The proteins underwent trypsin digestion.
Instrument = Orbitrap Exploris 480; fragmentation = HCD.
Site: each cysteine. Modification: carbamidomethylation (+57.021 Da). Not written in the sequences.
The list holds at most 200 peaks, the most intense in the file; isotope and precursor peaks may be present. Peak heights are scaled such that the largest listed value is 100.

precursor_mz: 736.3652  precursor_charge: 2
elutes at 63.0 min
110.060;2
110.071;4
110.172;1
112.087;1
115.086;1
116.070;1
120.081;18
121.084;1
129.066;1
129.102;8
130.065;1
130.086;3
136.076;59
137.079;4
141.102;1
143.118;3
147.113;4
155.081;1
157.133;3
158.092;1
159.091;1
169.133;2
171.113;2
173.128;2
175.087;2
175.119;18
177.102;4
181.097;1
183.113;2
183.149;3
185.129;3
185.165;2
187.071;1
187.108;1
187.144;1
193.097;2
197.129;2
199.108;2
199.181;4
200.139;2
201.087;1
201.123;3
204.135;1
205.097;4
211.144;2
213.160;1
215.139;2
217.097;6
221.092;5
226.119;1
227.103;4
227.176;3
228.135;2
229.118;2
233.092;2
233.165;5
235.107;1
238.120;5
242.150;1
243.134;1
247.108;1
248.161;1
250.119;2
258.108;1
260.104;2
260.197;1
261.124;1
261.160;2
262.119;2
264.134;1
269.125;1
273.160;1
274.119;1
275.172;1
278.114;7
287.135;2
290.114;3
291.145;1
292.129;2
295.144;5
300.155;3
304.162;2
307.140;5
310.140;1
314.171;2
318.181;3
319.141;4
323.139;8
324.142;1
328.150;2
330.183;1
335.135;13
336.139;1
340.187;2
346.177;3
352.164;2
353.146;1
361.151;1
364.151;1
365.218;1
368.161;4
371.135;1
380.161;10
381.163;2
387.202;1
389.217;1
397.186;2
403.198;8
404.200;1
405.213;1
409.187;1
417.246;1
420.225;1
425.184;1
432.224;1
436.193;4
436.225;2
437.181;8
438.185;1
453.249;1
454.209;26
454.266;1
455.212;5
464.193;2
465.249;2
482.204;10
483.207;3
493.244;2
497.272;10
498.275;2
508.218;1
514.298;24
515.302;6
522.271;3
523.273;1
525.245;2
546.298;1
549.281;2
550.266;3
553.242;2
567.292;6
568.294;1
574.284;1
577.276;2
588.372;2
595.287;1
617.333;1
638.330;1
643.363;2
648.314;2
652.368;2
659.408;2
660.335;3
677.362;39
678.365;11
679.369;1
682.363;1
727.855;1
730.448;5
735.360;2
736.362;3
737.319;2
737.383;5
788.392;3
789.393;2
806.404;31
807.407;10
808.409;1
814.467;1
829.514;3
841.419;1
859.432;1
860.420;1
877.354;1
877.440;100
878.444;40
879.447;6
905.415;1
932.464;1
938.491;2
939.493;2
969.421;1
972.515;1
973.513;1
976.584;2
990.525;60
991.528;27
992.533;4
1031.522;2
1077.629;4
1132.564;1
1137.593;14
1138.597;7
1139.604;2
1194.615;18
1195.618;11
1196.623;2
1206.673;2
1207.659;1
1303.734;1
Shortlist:
* GGYGFIAEYPIER | 99%
PTMs: none; Molecular formula: C69H98N16O20; Calculated monoisotopic mass: 1470.7143 Da; Explained intensity: 73%; Backbone bonds with an ion: 10 of 12; Cleavage: one end was not made by the enzyme; Order not shown by the fragments: G1-Y3
Fragment assignments: 175.12 (y1) | 304.16 (y2) | 417.25 (y3) | 514.30 (y4) | 677.36 (y5) | 806.40 (y6) | 877.44 (y7) | 990.53 (y8) | 1137.59 (y9) | 1194.62 (y10) | 278.11 (b3) | 335.14 (b4) | 482.20 (b5) | 595.29 (b6) | 158.09 (y1-NH3) | 287.14 (y2-NH3) | 497.27 (y4-NH3) | 660.34 (y5-NH3) | 788.39 (y6-H2O) | 859.43 (y7-H2O) | 860.42 (y7-NH3) | 972.52 (y8-H2O) | 260.10 (b3-H2O) | 464.19 (b5-H2O) | 577.28 (b6-H2O) | 648.31 (b7-H2O) | 250.12 (a3) | 307.14 (a4) | 454.21 (a5) | 567.29 (a6) | 727.86 (precursor-NH3^2) | 736.36 (precursor^2) | 157.13 (int(IA-CO)) | 177.10 (int(GF-CO)) | 183.15 (int(PI-CO)) | 185.13 (int(IA)) | 193.10 (int(GY-CO)) | 201.09 (int(AE)) | 205.10 (int(GF)) | 211.14 (int(PI)) | 215.14 (int(IE-CO)) | 221.09 (int(GY)) | 233.17 (int(FI-CO)) | 243.13 (int(IE)) | 261.12 (int(YP)) | 261.16 (int(FI)) | 314.17 (int(IAE)) | 318.18 (int(GFI)) | 340.19 (int(PIE)) | 364.15 (int(AEY)) | 368.16 (int(YGF)) | 389.22 (int(GFIA)) | 425.18 (int(GYGF)) | 112.09 (immonium R-NH3) | 120.08 (immonium F) | 136.08 (immonium Y) | 121.08 (immonium F isotope) | 137.08 (immonium Y isotope) | 336.14 (b4 isotope) | 455.21 (a5 isotope) | 483.21 (b5 isotope) | 498.28 (y4-NH3 isotope) | 515.30 (y4 isotope) | 568.29 (a6 isotope) | 678.37 (y5 isotope) | 679.37 (y5 2nd isotope) | 789.39 (y6-H2O isotope) | 807.41 (y6 isotope) | 808.41 (y6 2nd isotope) | 878.44 (y7 isotope) | 879.45 (y7 2nd isotope) | 973.51 (y8-H2O isotope) | 991.53 (y8 isotope) | 992.53 (y8 2nd isotope) | 1138.60 (y9 isotope) | 1139.60 (y9 2nd isotope) | 1195.62 (y10 isotope) | 1196.62 (y10 2nd isotope)